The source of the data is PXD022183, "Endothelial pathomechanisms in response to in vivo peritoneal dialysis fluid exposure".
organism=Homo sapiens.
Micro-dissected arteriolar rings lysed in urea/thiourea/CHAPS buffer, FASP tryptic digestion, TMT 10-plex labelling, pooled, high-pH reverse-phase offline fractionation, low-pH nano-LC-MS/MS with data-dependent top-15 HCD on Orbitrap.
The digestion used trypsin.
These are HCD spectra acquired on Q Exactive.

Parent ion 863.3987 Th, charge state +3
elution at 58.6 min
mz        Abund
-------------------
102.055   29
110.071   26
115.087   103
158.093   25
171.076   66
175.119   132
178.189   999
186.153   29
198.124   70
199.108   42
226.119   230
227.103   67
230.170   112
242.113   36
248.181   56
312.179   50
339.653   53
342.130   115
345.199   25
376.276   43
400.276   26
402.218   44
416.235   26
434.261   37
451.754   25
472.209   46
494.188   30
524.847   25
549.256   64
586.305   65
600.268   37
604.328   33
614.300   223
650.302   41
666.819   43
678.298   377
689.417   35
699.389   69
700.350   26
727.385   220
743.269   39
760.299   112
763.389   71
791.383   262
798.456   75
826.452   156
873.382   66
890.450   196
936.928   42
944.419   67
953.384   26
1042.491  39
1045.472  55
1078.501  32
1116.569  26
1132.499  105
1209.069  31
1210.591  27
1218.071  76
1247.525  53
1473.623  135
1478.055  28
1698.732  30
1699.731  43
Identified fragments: y1+ +R (175.119), y2+ +H (312.179), y3+ +C[Carbamidomethyl] (472.209), y4+ +Q (600.268), y5+ +C[Carbamidomethyl] (760.299), y6+ +I (873.382), y7+ +A (944.419), y8+ +T (1045.472), y9+ +S (1132.499), y10+ +D (1247.525), y12+ +PE (1473.623), y14+ +PQ (1698.732), b1+ +[TMT6plex]-D (345.199), b2+ +G (402.218), b3+ +M[Oxidation] (549.256), b4+ +E (678.298), b5+ +L (791.383), b6+ +V (890.450), y1-NH3+ (158.093), y5-NH3+ (743.269), b4-CH4SO+ (614.300), b5-CH4SO+ (727.385), b6-CH4SO+ (826.452), a4+ (650.302), a5+ (763.389), int(PED) (342.130), immonium E (102.055), immonium H (110.071), cleaved tag (230.170), y14+ isotope (1699.731)
Leading candidate: [TMT6plex]-DGM[Oxidation]ELVPQPEDSTAIC[Carbamidomethyl]QC[Carbamidomethyl]HR (99%)
Calculated mass: 2587.1668 Da; Intensity explained: 53%; Cleavages seen: 17 of 19; Source protein: Protein O-glucosyltransferase 3 (POGLUT3, Q7Z4H8); Organism: Homo sapiens; Observed mass: 2587.174 Da; Order taken from the database: P7-Q8, P9-E10